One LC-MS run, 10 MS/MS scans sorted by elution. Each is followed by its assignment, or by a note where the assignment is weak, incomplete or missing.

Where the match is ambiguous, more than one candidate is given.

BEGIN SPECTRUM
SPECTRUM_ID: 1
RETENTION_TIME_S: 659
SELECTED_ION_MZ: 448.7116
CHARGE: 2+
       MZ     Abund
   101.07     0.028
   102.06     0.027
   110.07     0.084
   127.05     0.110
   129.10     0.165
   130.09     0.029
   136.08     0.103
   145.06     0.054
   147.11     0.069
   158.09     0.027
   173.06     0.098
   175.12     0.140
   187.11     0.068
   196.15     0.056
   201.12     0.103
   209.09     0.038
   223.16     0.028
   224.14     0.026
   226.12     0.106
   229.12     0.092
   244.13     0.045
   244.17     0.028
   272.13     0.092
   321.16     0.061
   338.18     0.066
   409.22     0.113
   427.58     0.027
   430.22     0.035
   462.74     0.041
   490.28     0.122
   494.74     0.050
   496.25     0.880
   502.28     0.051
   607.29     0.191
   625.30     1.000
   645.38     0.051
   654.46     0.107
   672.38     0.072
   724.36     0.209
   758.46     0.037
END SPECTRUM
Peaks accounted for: y(1)+ (175.12), y(2)+ (338.18), y(3)+ (409.22), y(4)+ (496.25), y(5)+ (625.30), y(6)+ (724.36), b(2)+ (173.06), b(3)+ (272.13), y(1)-NH3+ (158.09), y(2)-NH3+ (321.16), y(5)-H2O+ (607.29), a(2)+ (145.06), a(3)+ (244.13), VE-CO internal (201.12), VE internal (229.12), immonium E (102.06), immonium Y (136.08)
Ranked matches:
1) GDVESAYR (prob. 99%)
PTMs: none | Organism: Nitratidesulfovibrio vulgaris

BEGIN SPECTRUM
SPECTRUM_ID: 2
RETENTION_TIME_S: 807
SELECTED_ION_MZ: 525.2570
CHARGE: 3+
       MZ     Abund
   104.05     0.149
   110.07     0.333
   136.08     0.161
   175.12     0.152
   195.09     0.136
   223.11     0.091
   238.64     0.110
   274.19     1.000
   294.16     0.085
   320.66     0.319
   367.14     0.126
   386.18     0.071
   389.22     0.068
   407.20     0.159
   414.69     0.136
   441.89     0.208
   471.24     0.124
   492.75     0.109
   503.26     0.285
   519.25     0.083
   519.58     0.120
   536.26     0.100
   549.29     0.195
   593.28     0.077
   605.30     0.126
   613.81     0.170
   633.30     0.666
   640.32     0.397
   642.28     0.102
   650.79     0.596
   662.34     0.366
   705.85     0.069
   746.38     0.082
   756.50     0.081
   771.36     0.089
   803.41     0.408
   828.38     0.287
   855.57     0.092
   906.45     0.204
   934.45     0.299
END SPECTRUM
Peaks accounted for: y(1)+ (175.12), y(2)+ (274.19), y(3)+ (389.22), y(4)+ (503.26), y(5)+ (640.32), y(5)++ (320.66), y(6)+ (771.36), y(6)++ (386.18), y(7)+ (828.38), y(7)++ (414.69), y(8)++ (471.24), b(3)+ (407.20), b(5)+ (633.30), b(6)+ (746.38), b(7)+ (803.41), b(8)+ (934.45), b(9)++ (536.26), b(10)++ (593.28), b(11)++ (650.79), b(11)-NH3++ (642.28), a(5)+ (605.30), a(8)+ (906.45), prec-H2O+++ (519.25), prec-NH3+++ (519.58), HND internal (367.14), immonium M (104.05), immonium H (110.07), immonium Y (136.08)
Ranked matches:
1) RYSPELGMHNDVR (prob. 99%)
PTMs: none | Organism: Nitratidesulfovibrio vulgaris

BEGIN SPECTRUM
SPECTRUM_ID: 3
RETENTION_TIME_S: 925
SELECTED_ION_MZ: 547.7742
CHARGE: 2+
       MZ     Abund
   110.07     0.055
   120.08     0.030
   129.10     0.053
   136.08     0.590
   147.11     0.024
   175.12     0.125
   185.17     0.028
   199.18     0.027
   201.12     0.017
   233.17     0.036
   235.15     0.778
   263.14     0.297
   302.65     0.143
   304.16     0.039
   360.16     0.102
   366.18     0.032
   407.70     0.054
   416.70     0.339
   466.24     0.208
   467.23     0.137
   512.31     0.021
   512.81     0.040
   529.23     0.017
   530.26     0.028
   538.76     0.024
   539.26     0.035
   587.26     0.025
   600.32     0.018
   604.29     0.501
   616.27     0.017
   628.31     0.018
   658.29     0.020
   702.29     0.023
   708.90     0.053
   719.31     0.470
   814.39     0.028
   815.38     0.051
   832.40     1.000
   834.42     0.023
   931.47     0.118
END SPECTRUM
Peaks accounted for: y(1)+ (175.12), y(2)+ (304.16), y(3)+ (467.23), y(4)+ (604.29), y(4)++ (302.65), y(5)+ (719.31), y(5)++ (360.16), y(6)+ (832.40), y(6)++ (416.70), y(7)+ (931.47), y(7)++ (466.24), b(2)+ (263.14), b(5)+ (628.31), y(4)-NH3+ (587.26), y(5)-NH3+ (702.29), y(6)-H2O+ (814.39), y(6)-NH3+ (815.38), y(6)-H2O++ (407.70), a(2)+ (235.15), a(5)+ (600.32), prec-H2O++ (538.76), prec-NH3++ (539.26), LDH internal (366.18), immonium H (110.07), immonium Y (136.08)
Ranked matches:
1) YVLDHYER (prob. 90%)
PTMs: none | Organism: Methanococcus maripaludis

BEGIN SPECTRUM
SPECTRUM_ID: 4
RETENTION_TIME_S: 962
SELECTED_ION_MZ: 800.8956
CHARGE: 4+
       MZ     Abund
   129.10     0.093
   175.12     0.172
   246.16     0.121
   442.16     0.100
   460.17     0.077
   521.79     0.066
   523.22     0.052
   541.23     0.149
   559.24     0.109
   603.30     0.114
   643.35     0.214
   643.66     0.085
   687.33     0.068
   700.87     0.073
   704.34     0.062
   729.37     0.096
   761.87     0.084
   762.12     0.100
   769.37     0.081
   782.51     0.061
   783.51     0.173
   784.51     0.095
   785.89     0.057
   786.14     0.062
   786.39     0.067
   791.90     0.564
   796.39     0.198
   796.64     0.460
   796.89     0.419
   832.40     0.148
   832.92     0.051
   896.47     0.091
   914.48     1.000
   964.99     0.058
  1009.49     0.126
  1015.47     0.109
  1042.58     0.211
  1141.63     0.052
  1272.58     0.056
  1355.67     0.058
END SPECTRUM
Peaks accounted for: y(1)+ (175.12), y(15)++ (896.47), y(16)++ (964.99), y(16)+++ (643.66), y(18)+++ (729.37), y(26)++++ (761.87), b(9)+ (1015.47), b(11)+ (1272.58), b(13)++ (769.37), b(26)+++ (1009.49), prec-H2O++++ (796.39), prec-NH3++++ (796.64), y(26)++++ iso1 (762.12), prec-NH3++++ iso1 (796.89)
Ranked matches:
1) RDNMQAAIDAWHKEHQGRPHDAAAYRR (prob. 60%)
Probably mixed in: EADGSVKPITPMEAR (2+, m/z 800.91): y(2)+ (246.16), b(5)+ (460.17), b(6)+ (559.24), y(5)+ (603.30), b(7)+ (687.33), y(6)+ (704.34), y(8)+ (914.48), y(9)+ (1042.58)

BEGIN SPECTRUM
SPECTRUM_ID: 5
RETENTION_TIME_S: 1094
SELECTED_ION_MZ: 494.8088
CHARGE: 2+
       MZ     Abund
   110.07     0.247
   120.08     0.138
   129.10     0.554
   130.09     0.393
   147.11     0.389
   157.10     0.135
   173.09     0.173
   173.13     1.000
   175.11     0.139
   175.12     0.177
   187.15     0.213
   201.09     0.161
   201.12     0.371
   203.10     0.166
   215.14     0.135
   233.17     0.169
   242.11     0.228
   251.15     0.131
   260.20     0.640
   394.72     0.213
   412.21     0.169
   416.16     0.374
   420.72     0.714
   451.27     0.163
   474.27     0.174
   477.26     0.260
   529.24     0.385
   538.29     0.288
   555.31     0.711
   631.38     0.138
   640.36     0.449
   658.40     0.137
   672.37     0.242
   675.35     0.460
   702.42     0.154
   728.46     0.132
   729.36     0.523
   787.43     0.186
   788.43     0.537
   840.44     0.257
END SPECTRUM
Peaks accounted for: y(1)+ (175.12), y(7)+ (728.46), b(5)+ (474.27), b(7)+ (658.40), a(2)+ (233.17), immonium F (120.08)
Ranked matches:
1) FLAAAALRR (prob. 90%)
PTMs: none | Organism: Nitratidesulfovibrio vulgaris
Probably mixed in: SIIHYDIK (2+, m/z 494.78): y(1)+ (147.11), b(2)+ (201.12), y(2)+ (260.20), b(4)+ (451.27), y(4)+ (538.29), y(5)+ (675.35), b(6)+ (729.36), y(6)+ (788.43)

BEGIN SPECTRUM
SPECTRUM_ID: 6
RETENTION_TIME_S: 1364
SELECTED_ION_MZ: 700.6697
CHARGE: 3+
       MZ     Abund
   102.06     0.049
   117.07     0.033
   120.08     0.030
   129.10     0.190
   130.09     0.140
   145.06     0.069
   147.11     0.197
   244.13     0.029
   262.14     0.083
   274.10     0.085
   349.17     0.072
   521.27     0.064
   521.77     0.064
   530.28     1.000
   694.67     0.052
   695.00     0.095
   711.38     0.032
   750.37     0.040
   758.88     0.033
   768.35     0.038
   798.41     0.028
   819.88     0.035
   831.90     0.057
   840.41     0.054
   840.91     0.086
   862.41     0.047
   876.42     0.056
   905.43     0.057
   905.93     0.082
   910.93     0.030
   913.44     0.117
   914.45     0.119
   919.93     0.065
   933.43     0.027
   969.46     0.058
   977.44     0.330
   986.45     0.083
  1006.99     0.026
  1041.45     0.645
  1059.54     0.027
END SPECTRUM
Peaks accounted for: y(1)+ (147.11), y(2)+ (262.14), y(3)+ (349.17), y(9)+ (1059.54), y(9)++ (530.28), y(12)++ (758.88), y(13)++ (840.41), y(16)++ (1006.99), b(2)+ (145.06), b(3)+ (274.10), b(8)+ (1041.45), b(13)++ (819.88), b(14)++ (876.42), b(15)++ (919.93), b(16)++ (977.44), y(1)-H2O+ (129.10), y(1)-NH3+ (130.09), y(2)-H2O+ (244.13), y(9)-H2O++ (521.27), y(9)-NH3++ (521.77), y(12)-NH3++ (750.37), y(13)-NH3++ (831.90), y(14)-NH3++ (905.43), y(15)-H2O++ (969.46), b(15)-H2O++ (910.93), a(2)+ (117.07), prec-H2O+++ (694.67), prec-NH3+++ (695.00), PNRETL internal (711.38), immonium E (102.06), immonium F (120.08), y(13)++ iso1 (840.91), y(14)-NH3++ iso1 (905.93)
Ranked matches:
1) SGEFYWRDPNRETLSDK (prob. 99%)
PTMs: none | Organism: Nitratidesulfovibrio vulgaris

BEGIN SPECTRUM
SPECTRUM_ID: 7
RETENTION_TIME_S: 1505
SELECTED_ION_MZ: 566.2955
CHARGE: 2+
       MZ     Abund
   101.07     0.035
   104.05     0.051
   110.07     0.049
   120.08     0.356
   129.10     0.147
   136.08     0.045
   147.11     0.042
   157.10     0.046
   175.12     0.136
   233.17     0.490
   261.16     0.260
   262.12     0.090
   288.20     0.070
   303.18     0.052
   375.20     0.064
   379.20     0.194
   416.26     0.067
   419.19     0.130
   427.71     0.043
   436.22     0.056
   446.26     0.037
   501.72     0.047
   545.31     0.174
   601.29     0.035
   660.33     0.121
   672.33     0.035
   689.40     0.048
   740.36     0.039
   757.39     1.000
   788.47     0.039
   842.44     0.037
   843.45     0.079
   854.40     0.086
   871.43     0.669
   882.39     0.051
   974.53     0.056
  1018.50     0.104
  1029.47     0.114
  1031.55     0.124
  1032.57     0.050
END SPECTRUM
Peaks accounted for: y(1)+ (175.12), y(2)+ (303.18), y(3)+ (416.26), y(4)+ (545.31), y(5)+ (660.33), y(6)+ (757.39), y(6)++ (379.20), y(7)+ (871.43), y(7)++ (436.22), y(8)+ (1018.50), b(2)+ (261.16), b(3)+ (375.20), y(6)-NH3+ (740.36), y(7)-NH3+ (854.40), y(7)-NH3++ (427.71), a(2)+ (233.17), FN internal (262.12), immonium Q (101.07), immonium F (120.08)
Ranked matches:
1) LFNPDELQR (prob. 99%)
PTMs: none | Organism: Nitratidesulfovibrio vulgaris

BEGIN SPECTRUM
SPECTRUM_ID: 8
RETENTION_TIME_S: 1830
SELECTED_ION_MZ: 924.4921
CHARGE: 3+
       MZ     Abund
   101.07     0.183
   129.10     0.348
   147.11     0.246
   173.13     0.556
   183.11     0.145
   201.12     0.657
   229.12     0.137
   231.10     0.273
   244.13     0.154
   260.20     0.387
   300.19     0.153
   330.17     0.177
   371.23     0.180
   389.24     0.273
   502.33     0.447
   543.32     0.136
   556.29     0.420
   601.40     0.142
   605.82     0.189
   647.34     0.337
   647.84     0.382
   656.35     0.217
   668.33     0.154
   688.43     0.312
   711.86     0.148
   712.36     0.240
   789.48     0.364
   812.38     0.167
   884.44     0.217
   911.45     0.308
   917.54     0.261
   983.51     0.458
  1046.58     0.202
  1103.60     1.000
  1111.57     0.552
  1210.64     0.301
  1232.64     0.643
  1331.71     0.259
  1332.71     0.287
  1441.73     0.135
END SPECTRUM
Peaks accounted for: y(1)+ (147.11), y(2)+ (260.20), y(3)+ (389.24), y(4)+ (502.33), y(5)+ (601.40), y(6)+ (688.43), y(7)+ (789.48), y(8)+ (917.54), y(9)+ (1046.58), y(10)+ (1103.60), y(11)+ (1232.64), y(12)+ (1331.71), b(2)+ (201.12), b(3)+ (300.19), b(5)+ (543.32), b(8)+ (884.44), b(9)+ (983.51), b(10)+ (1111.57), b(10)++ (556.29), b(11)+ (1210.64), b(11)++ (605.82), b(12)++ (656.35), y(1)-H2O+ (129.10), y(3)-H2O+ (371.23), b(2)-H2O+ (183.11), b(12)-H2O++ (647.34), b(13)-H2O++ (711.86), a(2)+ (173.13), EV internal (229.12), TE internal (231.10), DK internal (244.13), VTE internal (330.17), PEDVQV internal (668.33), immonium Q (101.07), b(12)-H2O++ iso1 (647.84), b(13)-H2O++ iso1 (712.36), y(12)+ iso1 (1332.71)
Ranked matches:
1) SLVDKPEDVQVTEVEGEQTSVLELK (prob. 90%)
PTMs: none | Organism: Nitratidesulfovibrio vulgaris

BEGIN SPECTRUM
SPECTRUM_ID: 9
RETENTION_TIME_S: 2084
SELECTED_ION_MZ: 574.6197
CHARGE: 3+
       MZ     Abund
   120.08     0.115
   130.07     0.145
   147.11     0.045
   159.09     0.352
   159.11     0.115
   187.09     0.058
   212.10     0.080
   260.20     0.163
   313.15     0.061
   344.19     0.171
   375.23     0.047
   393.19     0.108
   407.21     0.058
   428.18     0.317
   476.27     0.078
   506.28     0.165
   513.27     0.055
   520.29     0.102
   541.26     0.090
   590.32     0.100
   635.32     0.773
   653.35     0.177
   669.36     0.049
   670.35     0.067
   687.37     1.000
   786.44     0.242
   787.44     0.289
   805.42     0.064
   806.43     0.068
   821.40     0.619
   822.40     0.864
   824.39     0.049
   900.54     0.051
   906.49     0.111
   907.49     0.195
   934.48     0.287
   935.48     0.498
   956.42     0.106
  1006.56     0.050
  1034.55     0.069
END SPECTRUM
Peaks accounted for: y(3)+ (393.19), y(4)+ (506.28), y(5)+ (653.35), b(9)+ (956.42), a(2)+ (159.11), immonium F (120.08)
Ranked matches:
1) SVTVHDGMELFIMSR (prob. 90%)
PTMs: none | Organism: Nitratidesulfovibrio vulgaris
Probably mixed in: RSYIDWIVPNTDLK (3+, m/z 573.98): y(1)+ (147.11), y(2)+ (260.20), y(3)+ (375.23), b(3)+ (407.21), y(4)+ (476.27), b(4)+ (520.29), y(5)+ (590.32), b(5)+ (635.32), y(6)+ (687.37), y(7)+ (786.44), b(6)+ (821.40), b(7)+ (934.48)

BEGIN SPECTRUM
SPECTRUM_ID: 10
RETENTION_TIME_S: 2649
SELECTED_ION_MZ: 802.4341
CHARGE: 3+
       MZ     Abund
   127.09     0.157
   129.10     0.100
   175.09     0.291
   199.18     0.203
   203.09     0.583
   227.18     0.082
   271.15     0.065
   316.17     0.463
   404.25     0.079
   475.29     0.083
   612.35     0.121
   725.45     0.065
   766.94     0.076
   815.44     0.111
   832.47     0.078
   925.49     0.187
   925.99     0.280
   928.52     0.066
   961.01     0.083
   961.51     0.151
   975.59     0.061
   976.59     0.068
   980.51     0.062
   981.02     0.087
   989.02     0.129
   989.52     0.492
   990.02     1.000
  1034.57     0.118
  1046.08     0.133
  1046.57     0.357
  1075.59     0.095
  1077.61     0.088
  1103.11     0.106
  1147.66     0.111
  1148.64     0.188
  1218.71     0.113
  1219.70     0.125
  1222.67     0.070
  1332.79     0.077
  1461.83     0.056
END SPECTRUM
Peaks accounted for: y(4)+ (404.25), y(5)+ (475.29), y(6)+ (612.35), y(11)+ (1147.66), y(12)+ (1218.71), y(20)++ (989.02), b(2)+ (203.09), b(3)+ (316.17), y(1)-H2O+ (129.10), y(20)-NH3++ (980.51), a(2)+ (175.09), y(20)-NH3++ iso1 (981.02), y(12)+ iso1 (1219.70)
Ranked matches:
1) AMLIGAGEMAELAATHLLHAGISK (prob. 90%)
PTMs: none | Organism: Nitratidesulfovibrio vulgaris

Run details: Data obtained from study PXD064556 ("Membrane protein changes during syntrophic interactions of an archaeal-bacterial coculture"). Organisms in this study: Nitratidesulfovibrio vulgaris str. Hildenborough and Methanococcus maripaludis S2. Sample details: material: whole cells; medium: CCMA medium, anaerobic, 37 °C; time: stationary phase. Enzyme: trypsin. The instrument in this experiment was Orbitrap Exploris 480; ions were fragmented by HCD.